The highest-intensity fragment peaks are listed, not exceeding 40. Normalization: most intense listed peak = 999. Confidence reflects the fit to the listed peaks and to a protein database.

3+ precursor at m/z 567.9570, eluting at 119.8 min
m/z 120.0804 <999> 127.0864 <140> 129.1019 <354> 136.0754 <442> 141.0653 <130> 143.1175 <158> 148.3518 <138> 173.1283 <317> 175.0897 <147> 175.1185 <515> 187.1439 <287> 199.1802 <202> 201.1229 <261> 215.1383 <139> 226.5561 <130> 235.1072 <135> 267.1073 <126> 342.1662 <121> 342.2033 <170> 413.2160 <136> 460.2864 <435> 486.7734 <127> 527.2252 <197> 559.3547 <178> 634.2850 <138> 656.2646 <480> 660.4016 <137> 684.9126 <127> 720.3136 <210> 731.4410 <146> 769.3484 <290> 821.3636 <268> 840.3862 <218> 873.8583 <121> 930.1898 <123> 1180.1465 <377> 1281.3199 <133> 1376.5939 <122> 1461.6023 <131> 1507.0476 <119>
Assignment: [Delta:H(2)C(2)]-FSHEEIAMATVTALR
Probability correct: 70%
Not ruled out: nothing close
Peak annotations:
120.0804: Imm-F
175.1185: y1
460.2864: y4
527.2252: b4
559.3547: y5
656.2646: b5
660.4016: y6
731.4410: y7
769.3484: b6
840.3862: b7

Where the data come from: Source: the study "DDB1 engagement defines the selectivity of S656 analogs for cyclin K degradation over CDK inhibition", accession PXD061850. The sample is from Homo sapiens. Proteins were proteolysed with trypsin. Recorded with HCD fragmentation (instrument: Q Exactive HF).